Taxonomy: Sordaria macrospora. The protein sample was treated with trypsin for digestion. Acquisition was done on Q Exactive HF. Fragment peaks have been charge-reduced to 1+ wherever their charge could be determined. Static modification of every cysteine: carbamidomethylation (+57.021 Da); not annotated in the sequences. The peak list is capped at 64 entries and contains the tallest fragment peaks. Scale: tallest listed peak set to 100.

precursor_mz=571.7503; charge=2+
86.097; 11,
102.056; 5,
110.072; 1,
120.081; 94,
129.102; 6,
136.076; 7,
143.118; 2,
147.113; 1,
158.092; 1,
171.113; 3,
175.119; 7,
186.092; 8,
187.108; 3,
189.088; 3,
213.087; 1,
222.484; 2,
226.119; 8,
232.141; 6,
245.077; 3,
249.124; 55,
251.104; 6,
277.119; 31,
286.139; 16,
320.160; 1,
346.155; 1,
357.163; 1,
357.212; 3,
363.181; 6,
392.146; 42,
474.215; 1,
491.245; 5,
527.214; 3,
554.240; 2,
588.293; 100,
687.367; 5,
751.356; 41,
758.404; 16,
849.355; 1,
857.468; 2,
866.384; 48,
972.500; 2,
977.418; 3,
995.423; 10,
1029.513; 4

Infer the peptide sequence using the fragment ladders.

The uncharged mass of the precursor at m/z 571.7503 (2+) is 1141.486 Da.

y-ion series, C-terminus onward, starting at 19.018 (water plus a proton):
y1 175.119: +156.101 = R
y2 232.141: +57.022 = G
y3 363.181: +131.040 = M
y4 491.245: +128.064 = Q
y5 588.293: +97.048 = P
y6 751.356: +163.063 = Y
y7 866.384: +115.028 = D
y8 995.423: +129.039 = E
How far from the last y ion to MH+? 147.07 = F

From a start of one proton (1.007), the b ions read from the N-terminal end:
b2 277.119: +276.112 = maybe E + F; order not shown
b3 392.146: +115.027 = D

The peptide assignment is FEDYPQMGR, for which the calculated mass is 1141.486 Da.

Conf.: 99%
Assignments: y1 175.12; y2 232.14; y3 363.18; y4 491.25; y5 588.29; y6 751.36; y7 866.38; y8 995.42; b2 277.12; b3 392.15; y1-NH3 158.09; y3-NH3 346.16; y4-NH3 474.22; y5-NH3++ 286.14; y7-NH3 849.36; y8-H2O 977.42; a2 249.12; int PQ 226.12; int ED 245.08; immonium E 102.06; immonium F 120.08; immonium Y 136.08